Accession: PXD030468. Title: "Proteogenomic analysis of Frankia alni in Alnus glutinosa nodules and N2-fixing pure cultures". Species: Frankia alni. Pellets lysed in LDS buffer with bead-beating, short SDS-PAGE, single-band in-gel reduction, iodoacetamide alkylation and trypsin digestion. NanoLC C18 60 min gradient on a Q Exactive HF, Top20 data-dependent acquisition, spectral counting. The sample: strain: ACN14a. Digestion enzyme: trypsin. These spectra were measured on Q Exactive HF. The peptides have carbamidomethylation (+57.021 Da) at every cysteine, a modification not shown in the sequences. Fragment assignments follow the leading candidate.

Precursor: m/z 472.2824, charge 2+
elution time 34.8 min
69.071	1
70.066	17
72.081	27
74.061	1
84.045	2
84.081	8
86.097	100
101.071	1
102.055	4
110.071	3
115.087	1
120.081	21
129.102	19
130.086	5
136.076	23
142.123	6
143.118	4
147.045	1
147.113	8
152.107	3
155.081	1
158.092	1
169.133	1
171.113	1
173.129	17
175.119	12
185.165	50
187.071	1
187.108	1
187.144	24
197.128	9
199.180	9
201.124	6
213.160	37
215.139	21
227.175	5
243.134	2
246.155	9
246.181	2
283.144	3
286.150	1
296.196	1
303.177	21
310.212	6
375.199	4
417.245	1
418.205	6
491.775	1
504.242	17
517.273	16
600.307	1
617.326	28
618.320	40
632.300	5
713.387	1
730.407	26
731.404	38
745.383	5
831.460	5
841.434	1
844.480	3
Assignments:
imm(V)	72.081
imm(T)	74.061
imm(L/I)	86.097
y1-NH3	158.092
internal-TV-CO	173.129
y1	175.119
a2	185.165
internal-LI-CO	199.180
internal-TV	201.124
b2	213.160
internal-LI	227.175
y2	246.155
y3-NH3	286.150
y3	303.177
y4	418.205
y5	517.273
y6-H2O	600.307
y6	618.320
y7-H2O	713.387
y7	731.404
Best hit: VLITVDGAR (99%)
Modifications: none
Elemental formula: C41H74N12O13
Share of listed intensity explained: 57%
Organism: Frankia alni
Precursor neutral mass: 942.550 Da
Residues the ladder does not order: V1-L2
Likely co-fragmented peptide: LTIIEEAR, 2+, precursor 472.77. Ions: b2 215.139, y3 375.199, y4 504.242, y5 617.326, y6 730.407, y7 831.460